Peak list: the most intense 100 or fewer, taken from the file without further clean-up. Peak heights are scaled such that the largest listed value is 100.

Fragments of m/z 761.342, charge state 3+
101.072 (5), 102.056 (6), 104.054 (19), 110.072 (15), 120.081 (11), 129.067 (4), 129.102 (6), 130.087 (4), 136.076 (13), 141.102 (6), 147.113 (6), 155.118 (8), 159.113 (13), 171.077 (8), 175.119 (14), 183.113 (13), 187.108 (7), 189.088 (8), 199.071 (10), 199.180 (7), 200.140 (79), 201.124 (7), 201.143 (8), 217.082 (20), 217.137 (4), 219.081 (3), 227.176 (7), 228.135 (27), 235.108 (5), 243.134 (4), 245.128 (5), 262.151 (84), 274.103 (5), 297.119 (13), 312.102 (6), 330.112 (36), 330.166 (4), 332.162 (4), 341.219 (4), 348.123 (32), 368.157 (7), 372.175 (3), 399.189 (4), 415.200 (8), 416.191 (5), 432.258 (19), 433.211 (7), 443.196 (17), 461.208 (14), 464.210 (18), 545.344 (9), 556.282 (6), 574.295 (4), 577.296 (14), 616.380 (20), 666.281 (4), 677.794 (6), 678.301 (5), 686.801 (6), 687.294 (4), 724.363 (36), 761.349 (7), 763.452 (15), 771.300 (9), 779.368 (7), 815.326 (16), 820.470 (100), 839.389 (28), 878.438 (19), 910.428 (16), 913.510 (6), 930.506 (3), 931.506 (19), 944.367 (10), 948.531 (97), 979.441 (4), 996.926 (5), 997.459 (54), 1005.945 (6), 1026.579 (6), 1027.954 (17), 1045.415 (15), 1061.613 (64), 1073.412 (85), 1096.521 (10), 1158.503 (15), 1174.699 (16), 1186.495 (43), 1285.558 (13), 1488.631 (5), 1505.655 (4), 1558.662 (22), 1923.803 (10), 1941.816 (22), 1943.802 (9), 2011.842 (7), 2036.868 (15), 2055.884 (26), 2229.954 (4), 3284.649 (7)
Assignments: 175.119: y(1) +R | 262.151: y(2) +S | 464.210: y(4) +SD | 577.296: y(5) +I | 724.363: y(6) +F | 839.389: y(7) +D | 910.428: y(8) +A | 997.459: y(9) +S | 1096.521: y(10) +V | 1505.655: y(13) +E(ca)EL | 1941.816: y(17) | 1027.954: y(18) 2+ +L | 228.135: b(2) +NI | 341.219: b(3) +L | 944.367: b(8) | 1073.412: b(9) +E | 1186.495: b(10) +L | 1285.558: b(11) +V | 1558.662: b(14) +SAD | 979.441: y(9)-H2O | 1488.631: y(13)-NH3 | 1923.803: y(17)-H2O | 2036.868: y(18)-H2O | 200.140: a(2) | 1045.415: a(9) | 1158.503: a(10) | 761.349: precursor 3+ | 159.113: internal-VS-CO | 183.113: internal-IS-H2O | 187.108: internal-VS | 189.088: internal-TD-CO | 199.071: internal-TD-H2O | 199.180: internal-IL-CO | 201.124: internal-IS | 217.082: internal-TD | 227.176: internal-IL | 243.134: internal-EL | 274.103: internal-SAD | 102.056: imm(E) | 120.081: imm(F) | 136.076: imm(Y) | 201.143: a(2) iso1
Rank 1: NILGYTDEELVSADFISDSR with a calcium ion in place of two protons (+37.947 Da) (unlocalised)
How sure: 90%
Lower-ranked matches: -
Taxon: Trypanosoma brucei

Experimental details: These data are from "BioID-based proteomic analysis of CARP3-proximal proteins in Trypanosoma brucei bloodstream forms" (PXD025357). The sample was sourced from Trypanosoma brucei. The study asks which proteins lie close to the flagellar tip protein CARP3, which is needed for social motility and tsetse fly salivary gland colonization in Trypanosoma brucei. Conditions of this sample: material: cells; time: bloodstream form. Protease used: trypsin. For these measurements the instrument was Q Exactive. Peaks come from MaxQuant's processed lists, in which most multiply charged fragments are given as 1+.